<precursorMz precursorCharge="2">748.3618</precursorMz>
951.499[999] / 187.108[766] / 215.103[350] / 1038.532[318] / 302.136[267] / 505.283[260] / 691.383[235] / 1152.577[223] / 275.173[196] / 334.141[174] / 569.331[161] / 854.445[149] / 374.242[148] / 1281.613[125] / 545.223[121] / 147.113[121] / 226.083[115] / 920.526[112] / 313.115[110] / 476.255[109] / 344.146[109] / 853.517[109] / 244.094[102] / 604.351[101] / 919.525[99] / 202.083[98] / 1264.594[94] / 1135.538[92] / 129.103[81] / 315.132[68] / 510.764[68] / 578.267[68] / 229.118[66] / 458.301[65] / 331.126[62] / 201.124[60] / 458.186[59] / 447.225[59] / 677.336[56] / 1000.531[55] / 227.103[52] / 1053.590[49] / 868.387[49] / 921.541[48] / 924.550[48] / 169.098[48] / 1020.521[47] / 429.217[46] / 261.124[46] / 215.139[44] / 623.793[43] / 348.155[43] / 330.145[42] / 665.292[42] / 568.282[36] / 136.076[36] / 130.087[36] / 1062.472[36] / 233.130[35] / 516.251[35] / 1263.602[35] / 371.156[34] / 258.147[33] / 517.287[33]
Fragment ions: 147.113 -> y1, 275.173 -> y3, 374.242 -> y4, 505.283 -> y5, 604.351 -> y6, 691.383 -> y7, 854.445 -> y8, 951.499 -> y9, 476.255 -> y9++, 1038.532 -> y10, 1152.577 -> y11, 1281.613 -> y12, 215.103 -> b2, 344.146 -> b3, 458.186 -> b4, 545.223 -> b5, 129.103 -> y1-H2O, 130.087 -> y1-NH3, 201.124 -> y2-NH3, 258.147 -> y3-NH3, 1020.521 -> y10-H2O, 510.764 -> y10-H2O++, 568.282 -> y11-NH3++, 1263.602 -> y12-H2O, 1264.594 -> y12-NH3, 187.108 -> a2, 202.083 -> int. NS, 229.118 -> int. VQ[Deamidated], 233.130 -> int. PY-CO, 244.094 -> int. Q[Deamidated]N, 261.124 -> int. PY, 313.115 -> int. Q[Deamidated]NS-H2O, 330.145 -> int. SPY-H2O, 331.126 -> int. Q[Deamidated]NS, 348.155 -> int. SPY, 447.225 -> int. PYSV, 578.267 -> int. PYSVM, 677.336 -> int. PYSVMV, 136.076 -> Y immonium
Candidate: DVQ[Deamidated]NSPYSVMVGAK - very strong
Mods: deamidation on Q3
Calculated monoisotopic mass: 1494.7024 Da
Precursor mass error: +4.4 ppm
Share of listed intensity explained: 75%
Bonds covered: 11 of 13
Order not shown by the fragments: D1-V2, G12-A13

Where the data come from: The digesting enzyme was trypsin. Acquisition was done on Orbitrap Fusion Lumos.